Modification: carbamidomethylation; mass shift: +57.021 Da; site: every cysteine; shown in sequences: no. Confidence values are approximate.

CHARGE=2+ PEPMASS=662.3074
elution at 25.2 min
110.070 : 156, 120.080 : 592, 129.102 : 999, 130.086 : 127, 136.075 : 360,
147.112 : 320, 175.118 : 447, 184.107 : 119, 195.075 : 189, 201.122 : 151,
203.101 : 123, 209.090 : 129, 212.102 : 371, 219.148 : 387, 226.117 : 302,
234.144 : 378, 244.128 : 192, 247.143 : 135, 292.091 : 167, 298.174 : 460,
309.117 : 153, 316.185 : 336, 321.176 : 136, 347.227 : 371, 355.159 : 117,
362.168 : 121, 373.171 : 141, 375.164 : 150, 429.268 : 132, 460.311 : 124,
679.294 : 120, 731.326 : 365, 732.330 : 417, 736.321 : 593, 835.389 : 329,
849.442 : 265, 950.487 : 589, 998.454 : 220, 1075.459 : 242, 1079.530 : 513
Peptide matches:
1. NPNYVGGWDSSK [probable, 90%]
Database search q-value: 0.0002
Peak annotations: 129.102 y1-H2O, 130.086 y1-NH3, 136.075 Y immonium, 147.112 y1, 184.107 a2, 195.075 b2-NH3, 212.102 b2, 234.144 y2, 309.117 b3-NH3, 321.176 y3, 375.164 PNY internal, 679.294 y6, 736.321 y7, 835.389 y8, 998.454 y9
Looks chimeric with: DKETGEEFVIR [z=2] - 175.118 y1, 244.128 b2, 373.171 b3, 849.442 y7, 950.487 y8, 1079.530 y9

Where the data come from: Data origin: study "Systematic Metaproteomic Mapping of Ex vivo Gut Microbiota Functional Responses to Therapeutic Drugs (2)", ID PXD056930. Sample details: organism: human gut metagenome; material: feces (ex vivo cultured gut microbiota). The enzyme used for digestion was trypsin. Data were collected with HCD fragmentation on Orbitrap Exploris 480.